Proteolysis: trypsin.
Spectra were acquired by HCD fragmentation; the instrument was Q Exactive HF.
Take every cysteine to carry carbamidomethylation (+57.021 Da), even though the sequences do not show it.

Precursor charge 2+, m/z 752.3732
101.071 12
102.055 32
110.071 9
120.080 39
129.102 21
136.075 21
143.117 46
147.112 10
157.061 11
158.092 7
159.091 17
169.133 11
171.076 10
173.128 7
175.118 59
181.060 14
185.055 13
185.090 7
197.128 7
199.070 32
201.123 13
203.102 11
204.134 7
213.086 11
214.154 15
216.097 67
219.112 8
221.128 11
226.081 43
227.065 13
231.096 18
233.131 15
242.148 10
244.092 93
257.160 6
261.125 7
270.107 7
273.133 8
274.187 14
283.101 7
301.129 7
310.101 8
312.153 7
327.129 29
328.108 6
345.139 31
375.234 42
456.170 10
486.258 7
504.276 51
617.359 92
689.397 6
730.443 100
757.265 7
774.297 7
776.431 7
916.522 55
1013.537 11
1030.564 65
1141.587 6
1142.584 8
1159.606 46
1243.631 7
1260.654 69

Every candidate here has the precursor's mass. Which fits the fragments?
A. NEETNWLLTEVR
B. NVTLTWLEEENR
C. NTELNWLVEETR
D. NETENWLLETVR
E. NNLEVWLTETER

Choice D (NETENWLLETVR). Totals of matched b and y ions: 10 for A, 1 for B, 4 for C, 13 for D and 1 for E.

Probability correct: 0.99
Peak assignments: 730.443 is y6, 244.092 is b2, 617.359 is y5, 1260.654 is y10, 216.097 is a2, 1030.564 is y8, 175.118 is y1, 916.522 is y7, 504.276 is y4, 1159.606 is y9, 226.081 is b2-H2O, 375.234 is y3, 102.055 is imm(E), 345.139 is b3, 327.129 is b3-H2O, 231.096 is ET internal, 159.091 is imm(W), 274.187 is y2, 201.123 is TV internal, 227.065 is b2-NH3, 1013.537 is y8-NH3, 203.102 is ET-CO internal, 213.086 is ET-H2O internal, 456.170 is b4-H2O, 1142.584 is y9-NH3, 273.133 is NW-CO internal, 301.129 is NW internal, 774.297 is b6, 1243.631 is y10-NH3, 158.092 is y1-NH3, 173.128 is TV-CO internal, 257.160 is y2-NH3, 1141.587 is y9-H2O